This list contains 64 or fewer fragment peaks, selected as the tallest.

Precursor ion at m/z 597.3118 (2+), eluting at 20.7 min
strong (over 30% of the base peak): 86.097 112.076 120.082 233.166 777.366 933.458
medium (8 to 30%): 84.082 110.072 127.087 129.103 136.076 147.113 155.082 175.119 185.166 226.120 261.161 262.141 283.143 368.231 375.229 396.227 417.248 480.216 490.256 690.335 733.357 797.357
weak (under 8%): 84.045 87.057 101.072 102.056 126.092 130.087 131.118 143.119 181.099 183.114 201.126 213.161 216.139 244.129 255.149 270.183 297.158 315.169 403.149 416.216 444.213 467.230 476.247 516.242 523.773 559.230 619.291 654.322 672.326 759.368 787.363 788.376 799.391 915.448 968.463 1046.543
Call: FIK(+27.99)SAEDLDK
Assignment confidence: 0.90
PTMs: formylation on K3 | Formula: C53H84N12O19 | Mass error: +9.6 ppm | Backbone bonds with an ion: 9 of 9 | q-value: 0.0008 | Residues the ladder does not order: none
Annotated peaks:
* 84.045 = immonium E-H2O
* 84.082 = immonium K-NH3
* 86.097 = immonium L/I
* 102.056 = immonium E
* 120.082 = immonium F
* 129.103 = y1-H2O
* 130.087 = y1-NH3
* 147.113 = y1
* 233.166 = a2
* 244.129 = y2-H2O
* 261.161 = b2
* 262.141 = y2
* 270.183 = int. IK(+27.99)
* 297.158 = int. K(+27.99)SA-H2O
* 315.169 = int. K(+27.99)SA
* 375.229 = y3
* 403.149 = int. SAED
* 417.248 = b3
* 444.213 = int. K(+27.99)SAE
* 467.230 = y8 2+
* 490.256 = y4
* 523.773 = y9 2+
* 619.291 = y5
* 672.326 = y6-H2O
* 690.335 = y6
* 777.366 = y7
* 915.448 = b8-NH3
* 933.458 = y8
* 1046.543 = y9

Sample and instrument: The sample originates from Homo sapiens. Experimental condition: material: kidney biopsy, formalin-fixed paraffin-embedded; clinical group: focal segmental glomerulosclerosis (children). Peptides were generated by digestion with trypsin. For these measurements the instrument was Q Exactive HF and fragmentation was done by HCD.